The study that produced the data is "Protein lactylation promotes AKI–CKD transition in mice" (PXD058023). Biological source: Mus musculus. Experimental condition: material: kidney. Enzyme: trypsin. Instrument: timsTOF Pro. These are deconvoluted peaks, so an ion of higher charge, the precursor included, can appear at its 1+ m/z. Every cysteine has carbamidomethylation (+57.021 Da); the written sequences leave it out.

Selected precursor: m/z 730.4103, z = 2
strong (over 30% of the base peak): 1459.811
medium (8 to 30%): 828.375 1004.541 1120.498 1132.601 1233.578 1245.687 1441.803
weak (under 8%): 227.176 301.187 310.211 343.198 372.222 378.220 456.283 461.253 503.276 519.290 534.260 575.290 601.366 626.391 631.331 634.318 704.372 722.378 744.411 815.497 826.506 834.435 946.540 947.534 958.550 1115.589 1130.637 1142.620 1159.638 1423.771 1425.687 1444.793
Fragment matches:
301.187	y3+
372.222	y4+
519.290	y5+
634.318	y6+
834.435	y7+
1004.541	y9+
1132.601	y10+
1245.687	y11+
456.283	b4+
626.391	b6+
826.506	b7+
1159.638	b10+
310.211	b3-H2O+
1142.620	b10-NH3+
1459.811	parent+
343.198	internal TIQ
534.260	internal K(+72.02)DFA
What it could be: {"LTIQGLK(+72.02)DFAPGK": "probable"}
Mods: lactylation on K7
Formula: C67H110N16O20
Monoisotopic mass: 1458.8082 Da
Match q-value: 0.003
From protein: Aconitate hydratase, mitochondrial (Aco2, Q99KI0)
Protein's organism: Mus musculus
Residues the ladder does not order: L1-T2, G5-L6, P11-K13